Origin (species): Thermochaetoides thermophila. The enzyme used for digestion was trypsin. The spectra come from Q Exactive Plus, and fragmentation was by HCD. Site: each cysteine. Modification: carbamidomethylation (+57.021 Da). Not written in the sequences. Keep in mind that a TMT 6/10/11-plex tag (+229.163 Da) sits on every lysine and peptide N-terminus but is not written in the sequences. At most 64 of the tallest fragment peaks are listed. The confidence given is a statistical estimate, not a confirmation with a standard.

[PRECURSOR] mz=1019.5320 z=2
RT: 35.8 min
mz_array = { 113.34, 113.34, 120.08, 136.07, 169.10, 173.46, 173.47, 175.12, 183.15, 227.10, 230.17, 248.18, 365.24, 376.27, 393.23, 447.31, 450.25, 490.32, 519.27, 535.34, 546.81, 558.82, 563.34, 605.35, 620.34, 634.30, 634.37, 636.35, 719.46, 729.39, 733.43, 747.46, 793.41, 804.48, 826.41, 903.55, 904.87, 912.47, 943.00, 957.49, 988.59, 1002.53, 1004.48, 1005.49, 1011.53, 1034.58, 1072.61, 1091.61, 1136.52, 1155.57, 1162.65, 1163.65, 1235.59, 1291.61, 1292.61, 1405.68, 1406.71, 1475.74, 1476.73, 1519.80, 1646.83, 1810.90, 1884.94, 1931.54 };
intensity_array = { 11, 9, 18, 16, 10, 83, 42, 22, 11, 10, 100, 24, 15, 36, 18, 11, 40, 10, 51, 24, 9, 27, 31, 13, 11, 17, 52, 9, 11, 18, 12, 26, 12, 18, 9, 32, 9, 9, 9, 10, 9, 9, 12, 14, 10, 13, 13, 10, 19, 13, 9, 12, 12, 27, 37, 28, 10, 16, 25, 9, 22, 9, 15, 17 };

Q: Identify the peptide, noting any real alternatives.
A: YGIALGVMGALEDCIAR
Conf.: near certain

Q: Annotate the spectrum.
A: 230.17 -> whole tag, 634.37 -> b4, 519.27 -> y4, 450.25 -> b2, 1292.61 -> y12 M+1, 903.55 -> b7, 563.34 -> b3, 1291.61 -> y12, 747.46 -> b5, 1476.73 -> y14 M+1, 535.34 -> a3, 175.12 -> y1, 393.23 -> b1, 804.48 -> b6, 634.30 -> y5, 1475.74 -> y14, 136.07 -> Imm-Y, 365.24 -> a1, 1005.49 -> y9 M+1, 1034.58 -> b8, 1004.48 -> y9, 1163.65 -> b10 M+1, 719.46 -> a5, 1091.61 -> b9, 1162.65 -> b10, 1519.80 -> b13